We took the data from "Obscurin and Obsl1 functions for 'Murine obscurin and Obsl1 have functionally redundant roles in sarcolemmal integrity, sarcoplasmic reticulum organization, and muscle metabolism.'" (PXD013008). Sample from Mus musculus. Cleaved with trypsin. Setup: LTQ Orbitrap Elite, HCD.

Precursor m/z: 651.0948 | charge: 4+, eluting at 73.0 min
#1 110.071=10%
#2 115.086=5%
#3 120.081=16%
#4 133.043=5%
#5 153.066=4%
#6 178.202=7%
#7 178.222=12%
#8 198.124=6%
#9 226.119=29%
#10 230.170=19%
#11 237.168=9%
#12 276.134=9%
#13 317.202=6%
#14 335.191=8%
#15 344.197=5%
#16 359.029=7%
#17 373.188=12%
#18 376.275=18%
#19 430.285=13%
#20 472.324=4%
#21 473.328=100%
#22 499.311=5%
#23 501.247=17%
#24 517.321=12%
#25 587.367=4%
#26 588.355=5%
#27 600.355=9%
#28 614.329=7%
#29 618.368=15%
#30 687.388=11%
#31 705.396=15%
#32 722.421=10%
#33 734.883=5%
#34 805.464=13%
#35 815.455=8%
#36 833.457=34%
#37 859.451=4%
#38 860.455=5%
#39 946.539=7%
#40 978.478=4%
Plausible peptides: {"(tmt)-SLSTSQIPQFQIC(cam)M(ox)FDPK(tmt)": "near certain, 98%"}
Formula: C110[13C]8H187N25[15N]2O34S2
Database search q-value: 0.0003
Source protein: Carnitine O-palmitoyltransferase 1, muscle isoform (Cpt1b, Q924X2)
Location: 683-700
Taxon: Mus musculus
Cleavage: one end was not made by the enzyme
Annotation:
120.081,imm. F
133.043,imm. C(cam)
198.124,internal-PQ-CO
226.119,internal-PQ
230.170,cleaved tag
237.168,y2²⁺
276.134,internal-QF
317.202,b1
373.188,internal-PQF
376.275,y1
430.285,b2
473.328,y2
499.311,b3-H2O
501.247,internal-PQFQ
517.321,b3
588.355,y3
600.355,b4-H2O
614.329,internal-PQFQI
618.368,b4
687.388,b5-H2O
705.396,b5
805.464,a6
833.457,b6
946.539,b7